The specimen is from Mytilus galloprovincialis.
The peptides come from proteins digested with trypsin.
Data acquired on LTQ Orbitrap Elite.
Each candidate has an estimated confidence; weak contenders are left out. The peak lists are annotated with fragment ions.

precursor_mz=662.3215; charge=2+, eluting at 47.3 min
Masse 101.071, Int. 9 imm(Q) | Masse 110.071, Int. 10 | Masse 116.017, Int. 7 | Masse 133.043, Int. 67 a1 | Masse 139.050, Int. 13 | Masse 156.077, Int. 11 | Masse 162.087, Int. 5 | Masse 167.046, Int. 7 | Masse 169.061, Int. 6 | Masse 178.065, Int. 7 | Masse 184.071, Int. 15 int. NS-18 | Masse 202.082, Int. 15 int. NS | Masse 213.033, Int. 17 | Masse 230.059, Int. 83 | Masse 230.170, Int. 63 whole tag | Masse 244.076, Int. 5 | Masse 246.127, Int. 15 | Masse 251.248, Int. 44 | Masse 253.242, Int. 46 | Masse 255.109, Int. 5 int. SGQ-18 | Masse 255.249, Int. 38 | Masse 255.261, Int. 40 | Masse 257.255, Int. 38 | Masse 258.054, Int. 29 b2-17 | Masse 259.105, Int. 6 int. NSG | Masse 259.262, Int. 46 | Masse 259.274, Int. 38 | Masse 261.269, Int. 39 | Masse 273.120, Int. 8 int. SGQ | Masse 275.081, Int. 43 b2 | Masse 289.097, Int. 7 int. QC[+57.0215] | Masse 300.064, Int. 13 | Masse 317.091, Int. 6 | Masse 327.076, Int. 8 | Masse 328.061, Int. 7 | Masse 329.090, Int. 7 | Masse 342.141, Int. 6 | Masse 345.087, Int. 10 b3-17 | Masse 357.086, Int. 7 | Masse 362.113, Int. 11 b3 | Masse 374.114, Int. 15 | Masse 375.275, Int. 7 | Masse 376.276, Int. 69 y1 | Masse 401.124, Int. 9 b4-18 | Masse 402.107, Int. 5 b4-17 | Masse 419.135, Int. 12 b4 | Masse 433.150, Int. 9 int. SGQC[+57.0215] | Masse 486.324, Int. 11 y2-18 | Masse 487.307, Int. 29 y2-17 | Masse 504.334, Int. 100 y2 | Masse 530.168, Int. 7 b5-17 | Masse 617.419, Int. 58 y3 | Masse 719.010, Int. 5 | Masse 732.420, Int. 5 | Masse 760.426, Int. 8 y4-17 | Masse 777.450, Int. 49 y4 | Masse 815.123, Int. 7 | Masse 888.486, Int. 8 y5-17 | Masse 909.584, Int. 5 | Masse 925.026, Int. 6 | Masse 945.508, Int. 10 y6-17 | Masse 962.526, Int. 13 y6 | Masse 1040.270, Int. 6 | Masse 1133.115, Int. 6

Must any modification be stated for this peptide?
Yes, carbamidomethylation on C1, carbamidomethylation on C6 and a TMT 6/10/11-plex tag on K9.

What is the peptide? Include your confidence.
C[+57.0215]NSGQC[+57.0215]IQK[+229.1629]
Confidence: 0.99
Lower-ranked matches: none

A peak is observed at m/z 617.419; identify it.
That's y3 at m/z 617.419, in other words the last 3 residues (IQK), charge 1+.

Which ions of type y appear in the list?
y1, y2, y3, y4 and y6.

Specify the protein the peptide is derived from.
Sortilin-related receptor (MGAL_10B015520, A0A8B6DU92), residues 1356 to 1364 (not unique: other genes encoding it, 1).